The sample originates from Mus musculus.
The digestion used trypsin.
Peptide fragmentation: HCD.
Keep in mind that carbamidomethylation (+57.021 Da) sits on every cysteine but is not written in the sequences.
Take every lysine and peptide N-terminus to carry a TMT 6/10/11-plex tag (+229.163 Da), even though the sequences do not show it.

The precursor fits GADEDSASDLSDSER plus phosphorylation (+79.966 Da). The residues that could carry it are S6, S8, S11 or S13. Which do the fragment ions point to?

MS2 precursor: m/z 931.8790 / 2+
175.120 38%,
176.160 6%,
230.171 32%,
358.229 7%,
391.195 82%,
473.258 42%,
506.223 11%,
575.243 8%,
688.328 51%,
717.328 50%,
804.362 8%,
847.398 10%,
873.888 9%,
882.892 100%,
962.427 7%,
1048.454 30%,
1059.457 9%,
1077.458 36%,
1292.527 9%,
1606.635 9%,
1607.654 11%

The modification sits at S11, so the peptide is GADEDSASDLS[Phospho]DSER. The signal assigned to y3 at 391.195 and y4 at 506.223 is compatible with S11 and not with S13. Putting the modification on S11 matches b8 at 962.427 and b9 at 1077.458; putting it on S8 does not. S11 fits b6 at 804.362, b8 at 962.427 and b9 at 1077.458; the alternative, S6, fails to.

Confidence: high, 99%
Peak labels: y1 +R = 175.120 | y3 +SE = 391.195 | y4 +D = 506.223 | b2 +GA = 358.229 | b3 +D = 473.258 | b5 +ED = 717.328 | b6 +S = 804.362 | b8 +AS = 962.427 | b9 +D = 1077.458 | y5-H3PO4 = 575.243 | y6-H3PO4 = 688.328 | y10-H3PO4 = 1048.454 | y12-H3PO4 = 1292.527 | prec-H3PO4^2+ = 882.892 | intact tag = 230.171